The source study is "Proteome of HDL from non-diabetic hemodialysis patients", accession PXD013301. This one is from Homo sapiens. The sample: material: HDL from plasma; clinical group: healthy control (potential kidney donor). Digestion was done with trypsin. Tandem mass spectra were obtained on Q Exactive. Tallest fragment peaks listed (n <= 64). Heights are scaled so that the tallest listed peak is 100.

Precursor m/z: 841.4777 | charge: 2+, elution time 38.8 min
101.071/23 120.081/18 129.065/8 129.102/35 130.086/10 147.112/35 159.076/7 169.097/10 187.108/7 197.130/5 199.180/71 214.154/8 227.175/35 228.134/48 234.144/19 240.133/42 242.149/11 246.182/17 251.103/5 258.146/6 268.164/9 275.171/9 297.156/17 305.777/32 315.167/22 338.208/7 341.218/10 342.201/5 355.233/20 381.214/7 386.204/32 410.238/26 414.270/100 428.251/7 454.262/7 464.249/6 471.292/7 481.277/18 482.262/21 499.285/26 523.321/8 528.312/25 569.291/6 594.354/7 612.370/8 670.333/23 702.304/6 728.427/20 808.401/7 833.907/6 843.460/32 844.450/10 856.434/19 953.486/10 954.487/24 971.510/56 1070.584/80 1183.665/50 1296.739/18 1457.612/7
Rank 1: ASVQLLVQDSLNPAVK
Certainty: confident
Modifications: none; Molecular formula: C74H128N20O24; Calculated monoisotopic mass: 1680.9410 Da; Backbone bonds with an ion: 12 of 15; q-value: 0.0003; Protein match: Integrin alpha-IIb (ITGA2B, P08514); Location: 487-502; Neutral mass: 1680.941 Da; Stretches of unproven order: A1-S2, S10-L11, P13-A14
Marked peaks: 147.112 y1; 246.182 y2; 414.270 y4; 528.312 y5; 728.427 y7; 843.460 y8; 971.510 y9; 1070.584 y10; 1183.665 y11; 1296.739 y12; 159.076 b2; 258.146 b3; 386.204 b4; 499.285 b5; 612.370 b6; 129.102 y1-H2O; 130.086 y1-NH3; 954.487 y9-NH3; 240.133 b3-H2O; 481.277 b5-H2O; 482.262 b5-NH3; 594.354 b6-H2O; 471.292 a5; 169.097 PA internal; 187.108 SV internal; 199.180 LL-CO internal; 214.154 QL-CO internal; 227.175 LL internal; 228.134 VQ internal; 242.149 QL internal; 268.164 PAV internal; 297.156 SVQ-H2O internal; 315.167 SVQ internal; 341.218 VQL internal; 355.233 QLL internal; 428.251 SVQL internal; 101.071 Q immonium